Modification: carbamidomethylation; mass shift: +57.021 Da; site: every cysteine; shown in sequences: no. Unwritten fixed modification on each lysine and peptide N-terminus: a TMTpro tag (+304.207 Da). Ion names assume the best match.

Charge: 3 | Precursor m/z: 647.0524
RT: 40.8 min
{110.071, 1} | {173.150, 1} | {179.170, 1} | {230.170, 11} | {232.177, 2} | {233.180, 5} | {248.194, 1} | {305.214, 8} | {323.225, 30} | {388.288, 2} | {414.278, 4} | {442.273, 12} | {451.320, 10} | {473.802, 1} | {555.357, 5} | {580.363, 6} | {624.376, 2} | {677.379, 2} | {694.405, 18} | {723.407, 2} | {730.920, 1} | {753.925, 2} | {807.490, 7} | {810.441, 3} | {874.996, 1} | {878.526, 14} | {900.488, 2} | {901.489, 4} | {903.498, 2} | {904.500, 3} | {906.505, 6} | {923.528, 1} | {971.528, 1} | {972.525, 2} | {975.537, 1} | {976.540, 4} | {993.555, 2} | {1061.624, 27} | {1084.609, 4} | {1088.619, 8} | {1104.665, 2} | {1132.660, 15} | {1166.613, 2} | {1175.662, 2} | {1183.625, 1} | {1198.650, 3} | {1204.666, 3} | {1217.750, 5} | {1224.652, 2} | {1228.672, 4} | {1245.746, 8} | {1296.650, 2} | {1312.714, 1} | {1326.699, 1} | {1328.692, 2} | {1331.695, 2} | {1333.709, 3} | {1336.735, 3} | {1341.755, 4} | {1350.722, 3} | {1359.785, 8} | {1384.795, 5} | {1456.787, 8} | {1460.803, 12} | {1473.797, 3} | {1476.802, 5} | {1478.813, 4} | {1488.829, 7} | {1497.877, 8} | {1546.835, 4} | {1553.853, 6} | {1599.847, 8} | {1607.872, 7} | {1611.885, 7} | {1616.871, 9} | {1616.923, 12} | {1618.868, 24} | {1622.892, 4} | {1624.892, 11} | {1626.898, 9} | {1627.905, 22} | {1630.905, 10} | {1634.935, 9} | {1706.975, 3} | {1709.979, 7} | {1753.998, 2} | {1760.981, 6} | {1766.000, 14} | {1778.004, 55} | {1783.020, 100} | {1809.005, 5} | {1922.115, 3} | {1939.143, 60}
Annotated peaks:
y1	451.320
y2	580.363
y3	694.405
y6	1384.795
y7	1497.877
b1	442.273
b2	555.357
b5	1245.746
b6	1359.785
b7	1488.829
y3-NH3	677.379
a1	414.278
a5	1217.750
prec	1939.143
imm. H	110.071
tag ion	305.214
Ranking: {"HLKEENEK": "probable"}
Mods: only the fixed ones
Monoisotopic mass: 1938.1356 Da
Mass error: -0.1 ppm
Intensity explained: 23%
Bond coverage: 5 of 7
Taxon: Rattus norvegicus
Neutral mass: 1938.135 Da
Order taken from the database: K3-E5

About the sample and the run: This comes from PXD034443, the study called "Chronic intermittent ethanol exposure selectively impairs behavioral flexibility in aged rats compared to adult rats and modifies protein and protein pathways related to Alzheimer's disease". Sampled organism(s): Rattus norvegicus. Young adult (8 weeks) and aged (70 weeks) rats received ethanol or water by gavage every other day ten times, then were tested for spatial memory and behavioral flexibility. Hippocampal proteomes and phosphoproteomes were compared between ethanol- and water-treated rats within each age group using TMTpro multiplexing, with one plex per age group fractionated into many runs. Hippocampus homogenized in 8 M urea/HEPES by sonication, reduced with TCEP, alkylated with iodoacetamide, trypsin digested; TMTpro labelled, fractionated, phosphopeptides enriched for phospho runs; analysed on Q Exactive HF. Digest: trypsin. Mass spectrometer: Q Exactive HF.